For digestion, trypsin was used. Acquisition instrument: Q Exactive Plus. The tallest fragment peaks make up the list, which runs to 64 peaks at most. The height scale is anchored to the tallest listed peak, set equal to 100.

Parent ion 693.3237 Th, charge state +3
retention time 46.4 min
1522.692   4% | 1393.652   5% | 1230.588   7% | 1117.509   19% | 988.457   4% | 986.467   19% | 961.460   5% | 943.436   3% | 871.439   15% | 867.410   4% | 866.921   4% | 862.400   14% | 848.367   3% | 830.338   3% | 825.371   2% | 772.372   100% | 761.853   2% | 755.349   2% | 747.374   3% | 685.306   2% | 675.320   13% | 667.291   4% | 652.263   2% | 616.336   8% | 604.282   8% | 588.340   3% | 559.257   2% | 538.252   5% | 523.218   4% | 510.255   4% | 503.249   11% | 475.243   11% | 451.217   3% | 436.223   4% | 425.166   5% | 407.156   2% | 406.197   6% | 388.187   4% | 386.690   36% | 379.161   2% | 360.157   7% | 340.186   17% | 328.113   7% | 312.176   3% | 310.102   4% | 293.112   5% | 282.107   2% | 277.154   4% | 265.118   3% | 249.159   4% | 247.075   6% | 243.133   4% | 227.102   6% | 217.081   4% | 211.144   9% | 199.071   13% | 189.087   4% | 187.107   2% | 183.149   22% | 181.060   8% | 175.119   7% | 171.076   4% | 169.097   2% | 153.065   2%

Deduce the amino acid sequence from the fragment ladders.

The 3+ precursor at m/z 693.3237 corresponds to a neutral mass of 2076.949 Da.

From the C-terminus, the y series, with water plus one proton (19.018) as its origin:
y1 175.119: +156.101 = R
y2 312.176: +137.057 = H
y3 475.243: +163.067 = Y
y4 604.282: +129.039 = E
y5 675.320: +71.038 = A
y6 772.372: +97.052 = P
y7 871.439: +99.067 = V
y8 986.467: +115.028 = D
y9 1117.509: +131.042 = M
y10 1230.588: +113.079 = L/I
y11 1393.652: +163.064 = Y
y12 1522.692: +129.040 = E
The whole peptide (MH+) lies 555.26 above the last y ion, matching a stretch that the mass alone does not identify

b series | from N-terminus | start H+ (1.007):
b2 217.081: +216.074 = a gap, perhaps D + T, or E + S
b(n) 685.306: +468.225 = a stretch that the mass alone does not identify
b(n) 848.367: +163.061 = Y

Given the precursor mass, the b ion at 217.081 and the y ion at 1522.692 break bonds that are 339.19 apart: a stretch that the mass alone does not identify

What the steps support is [gap 216.074][gap 339.19]EYLMDVPAEYHR; they leave the rest open. Read L as L or I.

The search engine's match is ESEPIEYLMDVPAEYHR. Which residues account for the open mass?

The gap of 216.074 is ES, calculated 216.075.
The gap of 339.19 is EPI, calculated 339.179.
Peptide mass: 2076.946 Da (calculated).

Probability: 0.99
What each peak is: y(1) +R (175.12); y(2) +H (312.18); y(3) +Y (475.24); y(4) +E (604.28); y(5) +A (675.32); y(6) +P (772.37); y(6)^2 (386.69); y(7) +V (871.44); y(7)^2 (436.22); y(8) +D (986.47); y(9) +M (1117.51); y(9)^2 (559.26); y(10) +L (1230.59); y(11) +Y (1393.65); y(12) +E (1522.69); y(12)^2 (761.85); y(14)^2 +PI (866.92); b(2) +ES (217.08); b(6) (685.31); b(7) +Y (848.37); y(6)-NH3 (755.35); b(2)-H2O (199.07); b(3)-H2O (328.11); b(4)-H2O (425.17); b(5)-H2O (538.25); b(6)-H2O (667.29); b(8)-H2O (943.44); a(2) (189.09); internal PA (169.10); internal PI-CO (183.15); internal PI (211.14); internal EP (227.10); internal IE (243.13); internal MD (247.08); internal YL-CO (249.16); internal EY-CO (265.12); internal YL (277.15); internal EY (293.11); internal EPI (340.19); internal LMD (360.16); internal IEY-H2O (388.19); internal IEY (406.20); internal PIEY (503.25); internal YLMD (523.22); internal PIEYL (616.34); internal PIEYLM (747.37)